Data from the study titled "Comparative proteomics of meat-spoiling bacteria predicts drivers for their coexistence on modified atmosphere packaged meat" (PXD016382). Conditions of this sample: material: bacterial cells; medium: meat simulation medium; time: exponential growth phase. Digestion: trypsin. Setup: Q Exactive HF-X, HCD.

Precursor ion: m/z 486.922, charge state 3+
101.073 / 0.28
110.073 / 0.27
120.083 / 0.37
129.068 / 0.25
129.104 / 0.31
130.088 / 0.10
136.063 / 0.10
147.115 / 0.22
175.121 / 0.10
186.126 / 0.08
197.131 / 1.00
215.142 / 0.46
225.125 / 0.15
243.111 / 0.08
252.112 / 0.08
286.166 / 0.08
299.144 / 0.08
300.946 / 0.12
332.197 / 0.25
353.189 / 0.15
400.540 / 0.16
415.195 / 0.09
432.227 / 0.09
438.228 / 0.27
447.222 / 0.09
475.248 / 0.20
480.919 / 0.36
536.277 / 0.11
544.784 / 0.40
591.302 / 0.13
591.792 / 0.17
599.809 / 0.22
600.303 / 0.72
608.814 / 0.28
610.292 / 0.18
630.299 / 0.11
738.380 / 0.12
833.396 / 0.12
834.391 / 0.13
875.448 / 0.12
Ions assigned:
| m/z | ion |
|---|---|
| 147.115 | y1+ +K |
| 332.197 | y3+ +GQ |
| 447.222 | y4+ +D |
| 610.292 | y5+ +Y |
| 738.380 | y6+ +K |
| 875.448 | y7+ +H |
| 438.228 | y7++ |
| 544.784 | y9++ +NV |
| 608.814 | y10++ +Q |
| 129.104 | y1-H2O+ |
| 130.088 | y1-NH3+ |
| 599.809 | y10-H2O++ |
| 600.303 | y10-NH3++ |
| 225.125 | b2-H2O+ |
| 353.189 | b3-H2O+ |
| 215.142 | a2+ |
| 480.919 | prec-H2O+++ |
| 243.111 | int QN |
| 101.073 | immonium Q |
| 110.073 | immonium H |
ID: EIQNVHKYDGQK
Confidence in the match: 0.99
Lower-ranked matches: nothing close
Chemical formula: C63H99N19O21 | Bonds covered: 8 of 11 | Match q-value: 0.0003 | Protein: Protein GrpE (grpE, A0A9Q3XTT4) | Position in protein: 80-91 | Precursor neutral mass: 1457.744 Da | Residues whose order the peaks leave open: E1-I2, N4-V5, G10-Q11